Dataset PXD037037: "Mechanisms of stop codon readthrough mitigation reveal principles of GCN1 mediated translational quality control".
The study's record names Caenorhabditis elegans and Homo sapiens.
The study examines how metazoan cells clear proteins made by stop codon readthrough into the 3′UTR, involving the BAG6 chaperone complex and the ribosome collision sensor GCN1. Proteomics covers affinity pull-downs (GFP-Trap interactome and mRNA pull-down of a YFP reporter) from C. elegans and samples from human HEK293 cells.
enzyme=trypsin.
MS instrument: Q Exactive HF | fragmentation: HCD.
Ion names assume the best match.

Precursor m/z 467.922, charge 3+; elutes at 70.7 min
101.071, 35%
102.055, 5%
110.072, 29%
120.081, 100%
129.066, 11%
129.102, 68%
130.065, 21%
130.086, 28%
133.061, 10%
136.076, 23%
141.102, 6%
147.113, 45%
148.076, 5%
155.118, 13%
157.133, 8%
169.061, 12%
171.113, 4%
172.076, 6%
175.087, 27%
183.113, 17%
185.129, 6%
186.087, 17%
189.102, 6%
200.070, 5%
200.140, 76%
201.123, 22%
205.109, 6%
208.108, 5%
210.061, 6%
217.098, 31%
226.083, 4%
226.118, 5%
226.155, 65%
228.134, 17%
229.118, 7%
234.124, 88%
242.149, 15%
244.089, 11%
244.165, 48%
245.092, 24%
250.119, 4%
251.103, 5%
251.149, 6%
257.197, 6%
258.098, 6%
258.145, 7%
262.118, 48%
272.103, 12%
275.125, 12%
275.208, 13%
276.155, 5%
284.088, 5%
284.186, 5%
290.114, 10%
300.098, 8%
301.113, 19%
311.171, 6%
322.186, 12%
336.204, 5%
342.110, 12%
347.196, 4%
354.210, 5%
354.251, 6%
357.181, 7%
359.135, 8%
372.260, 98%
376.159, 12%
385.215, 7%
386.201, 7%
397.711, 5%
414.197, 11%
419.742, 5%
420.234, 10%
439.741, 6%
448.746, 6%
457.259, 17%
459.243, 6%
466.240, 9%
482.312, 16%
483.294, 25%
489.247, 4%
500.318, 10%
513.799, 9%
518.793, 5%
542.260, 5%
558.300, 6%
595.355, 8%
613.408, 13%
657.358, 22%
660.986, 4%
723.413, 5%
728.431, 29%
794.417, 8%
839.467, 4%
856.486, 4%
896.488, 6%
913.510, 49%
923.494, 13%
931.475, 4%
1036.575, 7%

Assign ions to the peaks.
147.113 y(1), 275.208 y(2), 372.260 y(3), 500.318 y(4), 613.408 y(5), 728.431 y(6), 856.486 y(7), 913.510 y(8), 457.259 y(8)^2+, 513.799 y(9)^2+, 262.118 b(2), 376.159 b(3), 489.247 b(4), 129.102 y(1)-H2O, 130.086 y(1)-NH3, 257.197 y(2)-H2O, 354.251 y(3)-H2O, 483.294 y(4)-NH3, 242.149 y(4)-NH3^2+, 839.467 y(7)-NH3, 419.742 y(7)-H2O^2+, 420.234 y(7)-NH3^2+, 896.488 y(8)-NH3, 448.746 y(8)-NH3^2+, 245.092 b(2)-NH3, 359.135 b(3)-NH3, 234.124 a(2), 171.113 IG internal, 186.087 GQ internal, 200.140 NI-CO internal, 201.123 DI-CO internal, 226.118 QP internal, 226.155 PK internal, 228.134 NI internal, 229.118 DI internal, 301.113 GQD internal, 414.197 IGQD internal, 101.071 imm. Q, 120.081 imm. F

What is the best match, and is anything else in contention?
NFNIGQDIQPKK
How sure: 0.99
Other possibilities: -

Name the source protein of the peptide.
Large ribosomal subunit protein eL8 (rpl-7A, Q966C6, Caenorhabditis elegans), residues 39 to 50.

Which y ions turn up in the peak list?
y1, y2, y3, y4, y5, y6, y7, y8 and y9.

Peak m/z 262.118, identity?
It is b(2) at m/z 262.118: the first 2 residues (NF), charge 1+.